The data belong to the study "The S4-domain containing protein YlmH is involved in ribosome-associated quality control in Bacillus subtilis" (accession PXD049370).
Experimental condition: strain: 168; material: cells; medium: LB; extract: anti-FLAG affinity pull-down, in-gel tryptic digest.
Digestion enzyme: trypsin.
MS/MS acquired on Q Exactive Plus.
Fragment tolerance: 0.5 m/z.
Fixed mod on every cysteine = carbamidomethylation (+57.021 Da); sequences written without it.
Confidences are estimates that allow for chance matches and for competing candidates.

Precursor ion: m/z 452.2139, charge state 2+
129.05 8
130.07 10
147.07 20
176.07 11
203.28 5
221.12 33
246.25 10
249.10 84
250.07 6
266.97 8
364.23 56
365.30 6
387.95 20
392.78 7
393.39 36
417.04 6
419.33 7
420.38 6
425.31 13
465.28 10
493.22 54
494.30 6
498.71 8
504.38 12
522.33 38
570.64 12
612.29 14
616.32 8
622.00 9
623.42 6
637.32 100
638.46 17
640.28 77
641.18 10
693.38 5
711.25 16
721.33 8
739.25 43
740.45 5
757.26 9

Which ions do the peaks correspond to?
147.07 = y1 +K, 246.25 = y2 +V, 393.39 = y3 +F, 522.33 = y4 +E, 637.32 = y5 +D, 387.95 = y6++ +H, 266.97 = b2 +EH, 757.26 = b6, 129.05 = y1-H2O, 130.07 = y1-NH3, 504.38 = y4-H2O, 249.10 = b2-H2O, 364.23 = b3-H2O, 493.22 = b4-H2O, 640.28 = b5-H2O, 739.25 = b6-H2O, 365.30 = b3-H2O isotope, 494.30 = b4-H2O isotope, 638.46 = y5 isotope, 641.18 = b5-H2O isotope, 740.45 = b6-H2O isotope

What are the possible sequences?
{"EHDEFVK": "confident, 99%"}

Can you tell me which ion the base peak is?
The annotation at m/z 637.32 is y5, which stands for the last 5 residues (DEFVK), charge 1+.

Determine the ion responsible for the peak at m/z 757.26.
The annotation at m/z 757.26 is b6, which stands for the first 6 residues (EHDEFV), charge 1+.